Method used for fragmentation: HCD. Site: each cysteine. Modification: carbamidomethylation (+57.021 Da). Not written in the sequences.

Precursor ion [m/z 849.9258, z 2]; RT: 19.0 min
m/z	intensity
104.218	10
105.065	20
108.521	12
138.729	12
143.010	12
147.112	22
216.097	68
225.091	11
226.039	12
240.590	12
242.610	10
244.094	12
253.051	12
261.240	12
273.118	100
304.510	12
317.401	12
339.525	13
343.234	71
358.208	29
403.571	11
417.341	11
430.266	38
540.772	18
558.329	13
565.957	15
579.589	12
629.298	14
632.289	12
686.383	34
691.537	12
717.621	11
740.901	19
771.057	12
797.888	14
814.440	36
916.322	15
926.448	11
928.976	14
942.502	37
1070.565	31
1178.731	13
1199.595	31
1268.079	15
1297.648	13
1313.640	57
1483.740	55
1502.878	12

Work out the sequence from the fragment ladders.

Neutral mass 1697.837 Da (precursor m/z 849.9258, 2+).

The y ladder begins at 19.018 (water plus a proton) and is read from the C-terminus:
y1 147.112: +128.094 = K
y3 343.234: +196.122 = tentatively P + V, order unknown
y4 430.266: +87.032 = S
y5 558.329: +128.063 = Q
y6 686.383: +128.054 = Q
y7 814.440: +128.057 = Q
y8 942.502: +128.062 = Q
y9 1070.565: +128.063 = Q
y10 1199.595: +129.030 = E
y11 1313.640: +114.045 = N
y13 1483.740: +170.100 = tentatively A + V, or G + L/I, order unknown
Last y ion to MH+: 215.10 = tentatively N + T, or Q + S, order unknown

b fragments, read from the N-terminus, starting with one proton (1.007):
b2 216.097: +215.090 = tentatively N + T, or Q + S, order unknown
b3 273.118: +57.021 = G
b? 629.298: +356.180 = unidentified residues

b 273.118 plus y 1313.640 differs from the neutral mass plus two protons by 113.09 = L/I

These singly charged ions give only part of the sequence: [gap 215.090]GLNEQQQQQS[gap 196.122]K. Mass does not tell L from I, so L stands for either.

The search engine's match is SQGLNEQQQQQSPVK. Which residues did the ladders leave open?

- SQ: calculated 215.091, observed 215.090
- PV: calculated 196.121, observed 196.122
Calculated mass 1697.833 Da; observed 1697.837 Da.

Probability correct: 0.99
Ion assignments:
147.112: y1+
216.097: b2+
244.094: NE internal
273.118: b3+
343.234: y3+
430.266: y4+
558.329: y5+
629.298: b6+
686.383: y6+
797.888: y14-NH3++
814.440: y7+
942.502: y8+
1070.565: y9+
1199.595: y10+
1313.640: y11+
1483.740: y13+